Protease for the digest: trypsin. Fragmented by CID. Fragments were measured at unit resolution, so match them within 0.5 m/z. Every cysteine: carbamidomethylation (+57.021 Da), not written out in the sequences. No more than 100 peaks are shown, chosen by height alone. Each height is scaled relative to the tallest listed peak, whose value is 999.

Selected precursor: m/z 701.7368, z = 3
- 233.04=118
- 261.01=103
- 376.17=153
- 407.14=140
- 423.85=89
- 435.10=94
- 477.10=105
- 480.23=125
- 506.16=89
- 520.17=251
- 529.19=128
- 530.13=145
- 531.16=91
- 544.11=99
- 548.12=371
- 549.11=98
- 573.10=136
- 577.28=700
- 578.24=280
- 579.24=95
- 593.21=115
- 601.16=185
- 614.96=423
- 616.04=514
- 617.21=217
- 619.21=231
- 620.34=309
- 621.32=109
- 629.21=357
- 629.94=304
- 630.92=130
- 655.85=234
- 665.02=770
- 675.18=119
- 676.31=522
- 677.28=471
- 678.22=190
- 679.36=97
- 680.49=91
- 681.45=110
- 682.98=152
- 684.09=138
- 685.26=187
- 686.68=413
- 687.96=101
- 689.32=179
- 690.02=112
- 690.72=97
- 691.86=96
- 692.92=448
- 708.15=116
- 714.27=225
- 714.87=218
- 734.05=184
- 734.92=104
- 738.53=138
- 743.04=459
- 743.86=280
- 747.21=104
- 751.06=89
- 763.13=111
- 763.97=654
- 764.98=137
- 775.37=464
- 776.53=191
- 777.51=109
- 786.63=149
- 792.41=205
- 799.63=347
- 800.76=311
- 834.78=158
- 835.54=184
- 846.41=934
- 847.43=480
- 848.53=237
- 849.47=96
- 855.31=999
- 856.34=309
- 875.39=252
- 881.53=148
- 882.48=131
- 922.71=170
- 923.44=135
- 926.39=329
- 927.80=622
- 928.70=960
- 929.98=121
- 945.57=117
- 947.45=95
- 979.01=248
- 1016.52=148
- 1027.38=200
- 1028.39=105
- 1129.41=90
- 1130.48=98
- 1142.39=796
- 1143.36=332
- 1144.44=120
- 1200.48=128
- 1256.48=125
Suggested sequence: TFGEALKQPDGIAVVGIFLK
Assignment confidence: 90%
Also possible: -
Elemental formula: C99H159N23O27
Calculated monoisotopic mass: 2102.1776 Da
Precursor mass error: +5.2 ppm
Bonds covered: 15 of 19
Precursor neutral mass: 2102.189 Da
Termini: one end was not made by the enzyme
Order not fixed by the main ion series: T1-F2, G3-E4, P9-D10, G11-I12
Assigned peaks: y3 407.14; y8(2+) 423.85; b4 435.10; b5 506.16; y4 520.17; b10(2+) 544.11; y5 577.28; y5 M+1 578.24; b6-H2O 601.16; y12(2+) 614.96; b6 619.21; b12(2+) 629.21; b13(2+) 665.02; y6 676.31; b14(2+) 714.27; y14(2+) 743.04; b7 747.21; b15(2+) 763.97; y7 775.37; y7 M+1 776.53; b16(2+) 792.41; y15(2+) 799.63; y8 846.41; y8 M+1 847.43; b8 875.39; b18(2+) 922.71; y18(2+) 927.80; b19(2+) 979.01; y10 1016.52